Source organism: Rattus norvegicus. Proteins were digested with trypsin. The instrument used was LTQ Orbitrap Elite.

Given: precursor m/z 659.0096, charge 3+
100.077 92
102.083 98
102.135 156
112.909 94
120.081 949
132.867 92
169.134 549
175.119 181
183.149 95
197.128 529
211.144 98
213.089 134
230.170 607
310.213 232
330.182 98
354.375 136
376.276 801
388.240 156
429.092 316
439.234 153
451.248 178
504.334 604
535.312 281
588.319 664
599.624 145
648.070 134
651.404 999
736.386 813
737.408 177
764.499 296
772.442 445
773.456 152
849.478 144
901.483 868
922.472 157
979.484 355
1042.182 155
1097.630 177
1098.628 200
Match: [TMT6plex]-SAFSNLFGGEPLSYTR [confident]
Modified residues: a TMT 6/10/11-plex tag on the N-terminus
Formula: C87[13C]4H136N21[15N]O27
Calculated monoisotopic mass: 1974.0050 Da
Precursor mass error: +1.0 ppm
Explained intensity: 30%
Backbone bonds with an ion: 8 of 15
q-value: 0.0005
Neutral mass: 1974.007 Da
Residues whose order the peaks leave open: S1-A2, S4-N5, G9-S13, Y14-T15
Explained peaks:
175.119 → y1
439.234 → y3
922.472 → y8
979.484 → y9
388.240 → b2
535.312 → b3
736.386 → b5
849.478 → b6
120.081 → F immonium
230.170 → tag ion